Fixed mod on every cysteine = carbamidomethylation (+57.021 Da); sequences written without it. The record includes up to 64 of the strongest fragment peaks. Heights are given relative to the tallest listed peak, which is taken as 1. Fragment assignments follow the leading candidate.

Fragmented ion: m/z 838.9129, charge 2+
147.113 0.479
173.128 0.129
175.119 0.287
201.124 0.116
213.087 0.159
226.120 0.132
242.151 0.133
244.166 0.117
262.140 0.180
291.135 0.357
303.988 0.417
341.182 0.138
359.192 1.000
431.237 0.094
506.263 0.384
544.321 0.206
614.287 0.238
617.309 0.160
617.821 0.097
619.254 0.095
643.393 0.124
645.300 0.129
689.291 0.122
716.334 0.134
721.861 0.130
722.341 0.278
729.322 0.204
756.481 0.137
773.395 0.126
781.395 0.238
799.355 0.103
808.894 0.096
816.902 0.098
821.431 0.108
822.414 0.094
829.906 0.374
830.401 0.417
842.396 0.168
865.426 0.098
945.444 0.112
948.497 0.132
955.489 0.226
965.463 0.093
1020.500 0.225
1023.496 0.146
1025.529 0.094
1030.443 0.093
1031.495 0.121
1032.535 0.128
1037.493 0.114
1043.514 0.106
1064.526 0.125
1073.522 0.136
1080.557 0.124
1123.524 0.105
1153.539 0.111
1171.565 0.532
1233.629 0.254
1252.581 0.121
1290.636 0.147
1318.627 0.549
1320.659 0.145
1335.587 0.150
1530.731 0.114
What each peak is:
147.113	y1 +K
262.140	y2 +D
359.192	y3 +P
506.263	y4 +F
722.341	y6 +SE
948.497	y8 +LI
781.395	y13²⁺
614.287	b5
729.322	b6 +D
842.396	b7 +L
955.489	b8 +I
1171.565	b10 +SE
1318.627	b11 +F
1530.731	b13 +PD
341.182	y3-H2O
1153.539	b10-H2O
1290.636	a11
829.906	precursor-H2O²⁺
830.401	precursor-NH3²⁺
173.128	internal-IS-CO
201.124	internal-IS
213.087	internal-PD
Best hit: DRINDDLISEFPDK
Estimated probability: 0.99
Modified residues: none; Formula: C72H113N19O27; Calculated mass: 1675.8053 Da; Error: +3.5 ppm; Explained intensity: 51%; Backbone bonds with an ion: 9 of 13; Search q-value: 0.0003; Observed mass: 1675.811 Da

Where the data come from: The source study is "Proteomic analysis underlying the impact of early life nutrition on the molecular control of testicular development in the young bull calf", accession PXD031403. Sample from Bos taurus. Experimental condition: material: testes parenchyma. The peptides come from proteins digested with trypsin. MS/MS on Q Exactive, fragmentation by HCD.